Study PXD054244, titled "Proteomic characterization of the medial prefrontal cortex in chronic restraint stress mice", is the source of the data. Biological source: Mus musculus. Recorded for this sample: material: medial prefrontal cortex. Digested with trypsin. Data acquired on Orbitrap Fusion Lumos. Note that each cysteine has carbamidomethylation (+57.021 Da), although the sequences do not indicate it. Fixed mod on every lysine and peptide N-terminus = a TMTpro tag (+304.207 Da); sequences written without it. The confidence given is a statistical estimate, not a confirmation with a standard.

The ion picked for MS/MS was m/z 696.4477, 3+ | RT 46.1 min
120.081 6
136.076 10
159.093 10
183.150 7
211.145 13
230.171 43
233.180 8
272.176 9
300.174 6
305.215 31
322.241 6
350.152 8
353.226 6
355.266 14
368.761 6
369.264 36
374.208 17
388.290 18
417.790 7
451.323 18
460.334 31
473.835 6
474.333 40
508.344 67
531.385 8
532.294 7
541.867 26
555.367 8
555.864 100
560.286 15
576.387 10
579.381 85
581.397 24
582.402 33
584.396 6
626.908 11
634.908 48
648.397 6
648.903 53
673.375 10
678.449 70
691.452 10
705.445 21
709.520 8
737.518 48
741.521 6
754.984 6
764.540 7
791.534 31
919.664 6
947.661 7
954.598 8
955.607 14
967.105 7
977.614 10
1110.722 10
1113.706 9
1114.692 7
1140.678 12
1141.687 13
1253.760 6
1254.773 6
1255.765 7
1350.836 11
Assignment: KPIYWIVAGK (prob. 0.99)
Modifications: only the fixed ones | Error: +4.2 ppm | Intensity explained: 66% | Observed mass: 2086.321 Da
Marked peaks: 136.076 is Imm-Y, 159.093 is Imm-W, 183.150 is PI-CO internal, 211.145 is PI internal, 272.176 is WI-CO internal, 300.174 is WI internal, 305.215 is intact tag, 350.152 is YW internal, 369.264 is b1(2+), 374.208 is PIY internal, 417.790 is b2(2+), 451.323 is y1, 474.333 is b3(2+), 508.344 is y2, 555.864 is b4(2+), 560.286 is PIYW internal, 579.381 is y3, 648.903 is b5(2+), 673.375 is PIYWI internal, 678.449 is y4, 705.445 is b6(2+), 709.520 is a1, 737.518 is b1, 754.984 is b7(2+), 791.534 is y5, 919.664 is a3, 947.661 is b3, 977.614 is y6, 1110.722 is b4, 1140.678 is y7, 1141.687 is y7 isotope, 1253.760 is y8, 1254.773 is y8 isotope, 1255.765 is y8 2nd isotope